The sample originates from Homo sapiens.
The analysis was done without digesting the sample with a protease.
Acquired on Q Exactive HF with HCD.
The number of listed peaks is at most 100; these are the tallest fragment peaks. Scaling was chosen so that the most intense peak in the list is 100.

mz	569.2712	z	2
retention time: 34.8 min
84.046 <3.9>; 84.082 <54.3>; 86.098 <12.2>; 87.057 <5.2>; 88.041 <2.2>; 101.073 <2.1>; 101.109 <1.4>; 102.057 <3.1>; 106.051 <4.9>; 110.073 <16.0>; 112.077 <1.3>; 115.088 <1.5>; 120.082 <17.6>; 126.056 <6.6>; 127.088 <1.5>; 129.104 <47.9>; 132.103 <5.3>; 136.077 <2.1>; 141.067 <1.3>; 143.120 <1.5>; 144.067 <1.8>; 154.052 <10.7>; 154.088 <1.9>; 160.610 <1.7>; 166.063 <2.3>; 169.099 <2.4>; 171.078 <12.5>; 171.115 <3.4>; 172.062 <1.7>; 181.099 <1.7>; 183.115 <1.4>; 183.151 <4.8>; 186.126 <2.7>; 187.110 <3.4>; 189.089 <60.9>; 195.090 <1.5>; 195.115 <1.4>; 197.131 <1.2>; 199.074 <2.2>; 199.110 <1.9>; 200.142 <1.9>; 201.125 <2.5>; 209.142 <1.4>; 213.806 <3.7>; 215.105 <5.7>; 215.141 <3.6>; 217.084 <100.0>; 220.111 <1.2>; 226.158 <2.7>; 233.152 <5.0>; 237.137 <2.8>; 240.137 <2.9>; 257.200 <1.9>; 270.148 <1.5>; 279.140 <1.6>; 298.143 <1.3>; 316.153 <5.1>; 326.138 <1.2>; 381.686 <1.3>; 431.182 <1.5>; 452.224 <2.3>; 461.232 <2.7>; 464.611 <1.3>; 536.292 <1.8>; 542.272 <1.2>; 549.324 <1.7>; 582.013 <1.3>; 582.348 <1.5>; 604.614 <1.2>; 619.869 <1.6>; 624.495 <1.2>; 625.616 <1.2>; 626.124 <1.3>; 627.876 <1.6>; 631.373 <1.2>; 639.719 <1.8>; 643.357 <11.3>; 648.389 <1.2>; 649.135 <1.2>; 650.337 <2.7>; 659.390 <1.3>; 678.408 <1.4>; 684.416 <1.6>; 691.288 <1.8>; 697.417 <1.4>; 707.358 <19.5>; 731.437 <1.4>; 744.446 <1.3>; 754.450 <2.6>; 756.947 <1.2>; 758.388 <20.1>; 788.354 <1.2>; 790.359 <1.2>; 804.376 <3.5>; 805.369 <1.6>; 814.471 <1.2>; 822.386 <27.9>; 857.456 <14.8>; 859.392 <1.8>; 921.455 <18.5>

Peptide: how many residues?
It has 10 residues.

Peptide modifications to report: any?
Yes, it carries oxidation on M8.

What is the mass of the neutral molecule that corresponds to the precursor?
1136.528 Da, obtained as 2 × (m/z − 1.00728).

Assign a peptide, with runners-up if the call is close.
1. SEVDGNRM[Oxidation]TL, probability 0.99

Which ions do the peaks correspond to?
84.046 = imm(E-H2O), 86.098 = imm(L/I), 87.057 = imm(N), 88.041 = imm(D), 102.057 = imm(E), 132.103 = y1, 187.110 = internal VD-CO, 189.089 = a2, 199.074 = b2-H2O, 215.105 = internal VD, 215.141 = y2-H2O, 217.084 = b2, 233.152 = y2, 298.143 = b3-H2O, 316.153 = b3, 431.182 = b4, 452.224 = y8-H2O++, 461.232 = y8++, 536.292 = y4, 643.357 = y6-CH4SO, 650.337 = y5, 707.358 = y6, 758.388 = y7-CH4SO, 804.376 = y7-H2O, 805.369 = y7-H2O isotope, 822.386 = y7, 857.456 = y8-CH4SO, 921.455 = y8

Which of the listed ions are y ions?
y1, y2, y4, y5, y6, y7 and y8.